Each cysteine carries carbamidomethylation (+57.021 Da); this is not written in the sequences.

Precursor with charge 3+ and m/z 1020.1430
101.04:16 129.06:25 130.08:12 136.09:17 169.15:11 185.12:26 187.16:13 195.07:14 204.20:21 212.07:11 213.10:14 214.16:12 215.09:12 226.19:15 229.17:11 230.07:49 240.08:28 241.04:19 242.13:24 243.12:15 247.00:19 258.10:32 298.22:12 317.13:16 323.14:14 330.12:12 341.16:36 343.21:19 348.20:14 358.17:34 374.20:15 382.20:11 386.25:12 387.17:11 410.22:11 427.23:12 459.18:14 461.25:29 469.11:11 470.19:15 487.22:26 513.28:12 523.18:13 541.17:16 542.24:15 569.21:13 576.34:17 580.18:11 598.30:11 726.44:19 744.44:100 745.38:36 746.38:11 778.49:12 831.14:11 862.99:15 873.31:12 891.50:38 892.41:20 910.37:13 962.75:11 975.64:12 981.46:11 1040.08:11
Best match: DNQEQYTTIQIANMMEEKFPADSGLGK
Probability: 0.99
Formula: C130H204N34O47S2
Monoisotopic mass: 3057.4060 Da
Explained intensity: 49%
Bond coverage: 12 of 26
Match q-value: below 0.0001
Measured neutral mass: 3057.407 Da
Fragment matches: {"136.09": "immonium Y", "187.16": "y2-NH3", "204.20": "y2", "212.07": "b2-H2O", "213.10": "b2-NH3", "230.07": "b2", "317.13": "y3", "330.12": "a3", "341.16": "b3-NH3", "358.17": "b3", "374.20": "y4", "459.18": "a4", "461.25": "y5", "470.19": "b4-NH3", "487.22": "b4", "576.34": "y6", "726.44": "y8-H2O", "744.44": "y8", "745.38": "y8 isotope", "862.99": "y16²⁺", "891.50": "y9", "892.41": "y9 isotope", "1040.08": "y19²⁺"}

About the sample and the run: In terms of species, the sample is from Mus musculus. Cleaved with trypsin. Fragments were measured at unit resolution, so match them within 0.5 m/z.